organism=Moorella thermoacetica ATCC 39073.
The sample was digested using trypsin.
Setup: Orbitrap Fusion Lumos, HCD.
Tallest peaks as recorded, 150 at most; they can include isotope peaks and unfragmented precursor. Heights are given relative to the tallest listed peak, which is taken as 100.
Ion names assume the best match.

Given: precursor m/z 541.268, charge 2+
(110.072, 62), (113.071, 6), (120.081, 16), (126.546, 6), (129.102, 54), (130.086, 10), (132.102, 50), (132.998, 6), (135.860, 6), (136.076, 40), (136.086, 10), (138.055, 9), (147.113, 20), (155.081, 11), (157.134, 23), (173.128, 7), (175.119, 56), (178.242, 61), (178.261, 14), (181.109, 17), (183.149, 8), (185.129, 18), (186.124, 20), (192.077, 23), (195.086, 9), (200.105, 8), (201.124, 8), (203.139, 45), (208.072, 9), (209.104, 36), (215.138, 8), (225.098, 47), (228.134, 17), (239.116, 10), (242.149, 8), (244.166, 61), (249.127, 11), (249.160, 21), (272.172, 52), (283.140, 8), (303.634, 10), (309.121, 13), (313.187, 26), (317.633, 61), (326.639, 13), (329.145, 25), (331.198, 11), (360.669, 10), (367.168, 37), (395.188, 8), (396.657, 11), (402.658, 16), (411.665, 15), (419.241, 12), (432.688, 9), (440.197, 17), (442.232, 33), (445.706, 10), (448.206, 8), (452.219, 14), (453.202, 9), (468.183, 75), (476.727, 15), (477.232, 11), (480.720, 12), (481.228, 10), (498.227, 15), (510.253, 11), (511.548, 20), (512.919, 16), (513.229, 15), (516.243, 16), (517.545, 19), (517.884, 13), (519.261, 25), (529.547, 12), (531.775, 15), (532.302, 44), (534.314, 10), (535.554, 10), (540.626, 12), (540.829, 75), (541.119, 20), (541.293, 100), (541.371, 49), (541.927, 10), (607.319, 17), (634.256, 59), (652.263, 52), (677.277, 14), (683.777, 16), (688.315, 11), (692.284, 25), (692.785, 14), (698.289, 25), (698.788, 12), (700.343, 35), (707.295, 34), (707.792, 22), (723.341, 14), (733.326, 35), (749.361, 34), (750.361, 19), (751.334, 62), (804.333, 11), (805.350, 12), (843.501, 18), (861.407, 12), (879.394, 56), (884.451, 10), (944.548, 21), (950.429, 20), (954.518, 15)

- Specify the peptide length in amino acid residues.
  10 amino acid residues.

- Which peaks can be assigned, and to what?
  132.102 y1, 203.139 y2, 331.198 y3, 225.098 b2, 468.183 b4, 652.263 b6, 326.639 b6 2+, 751.334 b7, 879.394 b8, 440.197 b8 2+, 950.429 b9, 185.129 y2-H2O, 313.187 y3-H2O, 634.256 b6-H2O, 317.633 b6-H2O 2+, 733.326 b7-H2O, 367.168 b7-H2O 2+, 723.341 a7, 110.072 imm. H

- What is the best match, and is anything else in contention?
  1. SHENPSVQAL, 0.99